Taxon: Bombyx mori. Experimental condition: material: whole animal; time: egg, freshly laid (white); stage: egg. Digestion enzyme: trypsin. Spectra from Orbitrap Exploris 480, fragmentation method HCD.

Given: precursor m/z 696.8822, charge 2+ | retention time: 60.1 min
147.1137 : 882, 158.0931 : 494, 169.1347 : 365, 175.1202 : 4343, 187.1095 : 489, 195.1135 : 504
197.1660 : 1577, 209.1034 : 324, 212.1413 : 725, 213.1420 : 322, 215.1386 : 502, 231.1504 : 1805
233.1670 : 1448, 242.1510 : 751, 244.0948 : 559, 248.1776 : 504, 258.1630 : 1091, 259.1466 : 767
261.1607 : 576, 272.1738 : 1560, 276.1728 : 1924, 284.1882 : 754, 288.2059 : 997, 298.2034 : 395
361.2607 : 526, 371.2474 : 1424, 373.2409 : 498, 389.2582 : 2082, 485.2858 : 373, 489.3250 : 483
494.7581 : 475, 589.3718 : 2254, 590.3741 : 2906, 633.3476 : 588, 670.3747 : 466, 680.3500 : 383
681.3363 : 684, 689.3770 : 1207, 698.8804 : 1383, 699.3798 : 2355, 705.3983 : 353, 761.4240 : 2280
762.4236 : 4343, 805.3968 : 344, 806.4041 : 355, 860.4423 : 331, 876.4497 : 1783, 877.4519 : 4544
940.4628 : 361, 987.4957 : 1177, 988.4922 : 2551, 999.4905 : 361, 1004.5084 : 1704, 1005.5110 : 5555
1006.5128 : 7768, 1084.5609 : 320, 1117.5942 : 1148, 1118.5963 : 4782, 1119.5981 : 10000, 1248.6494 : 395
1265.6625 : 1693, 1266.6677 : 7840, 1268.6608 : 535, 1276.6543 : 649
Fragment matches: 175.1202 y1, 288.2059 y2, 589.3718 y5, 761.4240 y7, 876.4497 y8, 1117.5942 y10, 276.1728 b2, 389.2582 b3, 1004.5084 b9, 158.0931 y1-NH3, 258.1630 b2-H2O, 259.1466 b2-NH3, 371.2474 b3-H2O, 987.4957 b9-NH3, 248.1776 a2, 361.2607 a3
Ranked matches:
* KFIQDGDTVTLR [almost certain]
Modifications: none
Chemical formula: C61H101N17O20
Calculated mass: 1391.7409 Da
Cleavages seen: 8 of 11
Source protein: Fumarylacetoacetase (693082, Q2F699)
Neutral mass: 1391.750 Da